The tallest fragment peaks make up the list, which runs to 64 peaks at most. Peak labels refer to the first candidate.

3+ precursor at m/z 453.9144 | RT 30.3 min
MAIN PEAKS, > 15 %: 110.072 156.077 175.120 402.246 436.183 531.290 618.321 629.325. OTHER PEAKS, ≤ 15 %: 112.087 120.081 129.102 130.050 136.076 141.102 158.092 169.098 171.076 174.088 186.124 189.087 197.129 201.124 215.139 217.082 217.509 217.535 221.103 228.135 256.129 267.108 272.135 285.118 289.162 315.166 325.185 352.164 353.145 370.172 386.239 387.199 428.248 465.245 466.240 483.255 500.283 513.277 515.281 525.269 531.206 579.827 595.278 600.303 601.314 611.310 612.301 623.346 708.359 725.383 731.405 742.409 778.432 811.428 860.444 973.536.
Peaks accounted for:
112.087 → immonium R-NH3
158.092 → y1-NH3
174.088 → a2
175.120 → y1
189.087 → int SE-CO
201.124 → int IS
217.082 → int SE
228.135 → int LN
272.135 → y2-NH3
289.162 → y2
315.166 → b5(2+)
325.185 → y8(3+)
370.172 → b3-NH3
386.239 → int SK[Carbamidomethyl]I
387.199 → b3
402.246 → y3
428.248 → int K[Carbamidomethyl]IE
483.255 → b4-NH3
500.283 → b4
513.277 → y4-H2O
515.281 → int SK[Carbamidomethyl]IE
531.290 → y4
579.827 → y9(2+)
611.310 → b5-H2O
612.301 → b5-NH3
618.321 → y5
623.346 → y10(2+)
629.325 → b5
725.383 → b6-NH3
731.405 → y6
742.409 → b6
811.428 → b7-H2O
860.444 → y7
973.536 → y8
Candidates:
1. NSK[Carbamidomethyl]IEISELNR (high)
Formula: C56H98N18O21
Calculated mass: 1358.7154 Da
Mass error: +4.4 ppm
Share of listed intensity explained: 57%
Bonds covered: 10 of 10
From protein: Keratin, type II cytoskeletal 1 (KRT1, P04264)
Location: 393-403
Species: Homo sapiens
Precursor neutral mass: 1358.721 Da

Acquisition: The sample under study is from Homo sapiens. The protease used was trypsin. The measurements used Q Exactive as the mass spectrometer and HCD for fragmentation.